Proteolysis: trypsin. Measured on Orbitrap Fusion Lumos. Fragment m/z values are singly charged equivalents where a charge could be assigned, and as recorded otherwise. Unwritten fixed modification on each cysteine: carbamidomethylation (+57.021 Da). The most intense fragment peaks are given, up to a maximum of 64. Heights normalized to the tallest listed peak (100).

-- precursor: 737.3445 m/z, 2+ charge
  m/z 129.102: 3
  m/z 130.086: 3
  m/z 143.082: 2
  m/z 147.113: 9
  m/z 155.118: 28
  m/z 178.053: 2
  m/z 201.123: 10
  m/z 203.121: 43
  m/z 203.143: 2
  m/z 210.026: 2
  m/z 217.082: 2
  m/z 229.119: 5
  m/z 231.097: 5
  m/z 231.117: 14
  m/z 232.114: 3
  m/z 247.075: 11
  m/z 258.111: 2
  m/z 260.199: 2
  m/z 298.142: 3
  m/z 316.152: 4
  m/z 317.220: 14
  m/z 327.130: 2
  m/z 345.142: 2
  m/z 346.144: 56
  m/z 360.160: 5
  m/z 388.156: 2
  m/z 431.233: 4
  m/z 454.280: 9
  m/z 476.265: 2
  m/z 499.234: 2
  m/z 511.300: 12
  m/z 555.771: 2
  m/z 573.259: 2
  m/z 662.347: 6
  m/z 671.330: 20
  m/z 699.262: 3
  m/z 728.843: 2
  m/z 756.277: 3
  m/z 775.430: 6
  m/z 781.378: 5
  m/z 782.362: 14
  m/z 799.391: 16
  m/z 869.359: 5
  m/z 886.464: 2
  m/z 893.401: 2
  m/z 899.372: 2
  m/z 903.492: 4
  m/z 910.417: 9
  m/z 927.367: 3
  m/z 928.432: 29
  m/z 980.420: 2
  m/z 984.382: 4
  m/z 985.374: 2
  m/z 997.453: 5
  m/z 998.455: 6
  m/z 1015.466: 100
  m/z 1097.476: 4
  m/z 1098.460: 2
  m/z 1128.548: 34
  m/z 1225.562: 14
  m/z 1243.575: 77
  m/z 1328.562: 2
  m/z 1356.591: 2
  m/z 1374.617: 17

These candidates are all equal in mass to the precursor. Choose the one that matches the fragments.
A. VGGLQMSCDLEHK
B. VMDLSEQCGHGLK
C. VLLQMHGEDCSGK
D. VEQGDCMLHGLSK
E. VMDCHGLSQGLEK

Chosen: B (VMDLSEQCGHGLK).

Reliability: 99%
Peak assignments:
147.11 → y1
260.20 → y2
317.22 → y3
454.28 → y4
511.30 → y5
671.33 → y6
799.39 → y7
928.43 → y8
1015.47 → y9
1128.55 → y10
1243.58 → y11
1374.62 → y12
231.12 → b2
346.14 → b3
129.10 → y1-H2O
130.09 → y1-NH3
782.36 → y7-NH3
910.42 → y8-H2O
997.45 → y9-H2O
499.23 → y9-H2O++
555.77 → y10-H2O++
1225.56 → y11-H2O
203.12 → a2
201.12 → internal LS
217.08 → internal SE
229.12 → internal DL
247.08 → internal MD
258.11 → internal EQ
298.14 → internal DLS-H2O
316.15 → internal DLS
327.13 → internal SEQ-H2O
345.14 → internal SEQ
360.16 → internal MDL
998.46 → y9-H2O 13C